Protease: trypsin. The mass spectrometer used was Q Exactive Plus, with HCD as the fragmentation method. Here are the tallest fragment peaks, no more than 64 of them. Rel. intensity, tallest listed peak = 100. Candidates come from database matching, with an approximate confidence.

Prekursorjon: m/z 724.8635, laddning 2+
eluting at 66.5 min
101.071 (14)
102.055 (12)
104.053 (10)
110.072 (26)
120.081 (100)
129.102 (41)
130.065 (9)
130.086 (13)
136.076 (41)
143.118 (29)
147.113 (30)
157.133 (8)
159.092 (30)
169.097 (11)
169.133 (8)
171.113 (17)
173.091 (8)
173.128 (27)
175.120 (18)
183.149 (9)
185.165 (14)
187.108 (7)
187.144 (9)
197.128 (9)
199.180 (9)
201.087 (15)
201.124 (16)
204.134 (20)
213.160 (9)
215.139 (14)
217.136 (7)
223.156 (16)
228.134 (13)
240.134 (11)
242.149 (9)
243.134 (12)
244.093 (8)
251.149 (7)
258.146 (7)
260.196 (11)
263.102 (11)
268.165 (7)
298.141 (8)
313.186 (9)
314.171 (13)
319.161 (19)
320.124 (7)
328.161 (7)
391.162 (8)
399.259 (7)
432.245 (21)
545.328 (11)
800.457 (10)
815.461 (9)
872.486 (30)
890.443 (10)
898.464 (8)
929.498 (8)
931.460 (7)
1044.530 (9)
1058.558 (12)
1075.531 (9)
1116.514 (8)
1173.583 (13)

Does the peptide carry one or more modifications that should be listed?
No, none to report.

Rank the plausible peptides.
AGFDWGGNVIIDGK
Estimated probability: 0.99
Other contenders: nothing close

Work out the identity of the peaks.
[(120.081, "imm F"), (129.102, "y1-H2O"), (872.486, "y9"), (147.113, "y1"), (159.092, "imm W"), (432.245, "y4"), (204.134, "y2"), (319.161, "y3"), (101.071, "a2"), (1173.583, "y11"), (130.086, "y1-NH3"), (1058.558, "y10"), (545.328, "y5"), (815.461, "y8"), (391.162, "b4"), (187.108, "y2-NH3"), (328.161, "GGNV internal"), (320.124, "GFD internal")]

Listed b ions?
b4.

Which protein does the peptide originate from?
Aminopeptidase NAALADL1 (A0A6C0SLC2), residues 83 to 96.

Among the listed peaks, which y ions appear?
y1, y2, y3, y4, y5, y8, y9, y10 and y11.

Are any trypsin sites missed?
No missed sites.